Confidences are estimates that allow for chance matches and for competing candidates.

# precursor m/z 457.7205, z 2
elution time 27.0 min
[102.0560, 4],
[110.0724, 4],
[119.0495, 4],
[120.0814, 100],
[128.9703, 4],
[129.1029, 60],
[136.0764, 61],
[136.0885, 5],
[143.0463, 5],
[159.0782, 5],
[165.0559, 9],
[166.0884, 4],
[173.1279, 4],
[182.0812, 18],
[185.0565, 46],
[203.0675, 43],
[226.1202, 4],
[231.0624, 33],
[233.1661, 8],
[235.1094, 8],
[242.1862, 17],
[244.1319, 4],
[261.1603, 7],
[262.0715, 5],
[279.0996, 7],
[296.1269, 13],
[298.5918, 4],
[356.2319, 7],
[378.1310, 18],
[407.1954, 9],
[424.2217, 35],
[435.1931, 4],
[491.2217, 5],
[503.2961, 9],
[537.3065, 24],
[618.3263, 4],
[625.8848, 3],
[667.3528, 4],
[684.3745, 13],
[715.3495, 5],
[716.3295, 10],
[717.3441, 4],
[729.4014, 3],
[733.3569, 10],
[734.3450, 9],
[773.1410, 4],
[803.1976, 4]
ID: DDFLKNY [99%]
Mods: none
Molecular formula: C42H59N9O14
Mass error: +9.1 ppm
Intensity explained: 67%
Bond coverage: 5 of 6
Measured neutral mass: 913.426 Da
Termini: one end was not made by the enzyme
Fragment annotation: immonium F = 120.08 | immonium Y = 136.08 | a2+ = 203.07 | y3+ = 424.22 | b2+ = 231.06 | y4+ = 537.31 | b3+ = 378.13 | y1+ = 182.08 | int. LK = 242.19 | y2+ = 296.13 | y5+ = 684.37 | b6+ = 733.36 | b6-NH3+ = 716.33 | y3-NH3+ = 407.20 | int. FL-CO = 233.17 | y2-NH3+ = 279.10 | int. LKN = 356.23 | int. FL = 261.16 | b4+ = 491.22 | b6-H2O+ = 715.35 | y5-NH3+ = 667.35

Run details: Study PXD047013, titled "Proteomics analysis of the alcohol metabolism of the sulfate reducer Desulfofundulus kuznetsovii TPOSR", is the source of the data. Species of origin: Desulfofundulus sp. TPOSR. Experimental condition: strain: TPOSR (DSM 110707); genome: GCF_011393055.1; material: cells; treatment: methanol (20 mM) as electron donor; time: mid-exponential phase. Digestion protease: trypsin. The spectra come from Orbitrap Exploris 480, and fragmentation was by HCD.